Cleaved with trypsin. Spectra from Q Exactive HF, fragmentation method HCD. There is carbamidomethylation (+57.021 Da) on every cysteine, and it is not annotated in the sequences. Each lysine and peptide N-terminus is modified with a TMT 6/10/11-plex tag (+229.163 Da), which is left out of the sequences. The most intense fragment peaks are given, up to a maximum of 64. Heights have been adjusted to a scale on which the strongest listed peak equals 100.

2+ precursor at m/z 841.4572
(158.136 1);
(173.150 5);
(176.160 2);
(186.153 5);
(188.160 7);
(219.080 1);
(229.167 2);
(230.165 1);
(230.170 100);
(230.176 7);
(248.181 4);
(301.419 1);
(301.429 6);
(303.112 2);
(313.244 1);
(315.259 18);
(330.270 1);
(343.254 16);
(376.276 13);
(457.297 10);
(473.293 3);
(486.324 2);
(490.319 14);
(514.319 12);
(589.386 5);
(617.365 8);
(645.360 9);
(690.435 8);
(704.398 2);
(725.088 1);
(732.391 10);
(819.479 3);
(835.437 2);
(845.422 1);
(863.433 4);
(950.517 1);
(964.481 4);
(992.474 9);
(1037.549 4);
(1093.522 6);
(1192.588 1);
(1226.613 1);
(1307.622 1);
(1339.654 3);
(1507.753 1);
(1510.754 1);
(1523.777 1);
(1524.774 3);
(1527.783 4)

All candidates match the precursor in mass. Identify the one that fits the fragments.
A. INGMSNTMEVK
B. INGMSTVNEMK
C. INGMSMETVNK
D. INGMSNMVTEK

(C)
Matching b and y ions: 9 for A, 9 for B, 17 for C and 9 for D.

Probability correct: 0.99
Identified fragments: 376.276 y(1); 490.319 y(2); 589.386 y(3); 690.435 y(4); 819.479 y(5); 950.517 y(6); 1037.549 y(7); 1339.654 y(10); 343.254 b(1); 457.297 b(2); 514.319 b(3); 645.360 b(4); 732.391 b(5); 863.433 b(6); 992.474 b(7); 1093.522 b(8); 1192.588 b(9); 473.293 y(2)-NH3; 845.422 b(6)-H2O; 315.259 a(1); 486.324 a(3); 617.365 a(4); 704.398 a(5); 835.437 a(6); 964.481 a(7); 219.080 internal MS; 303.112 internal NGM; 230.170 tag ion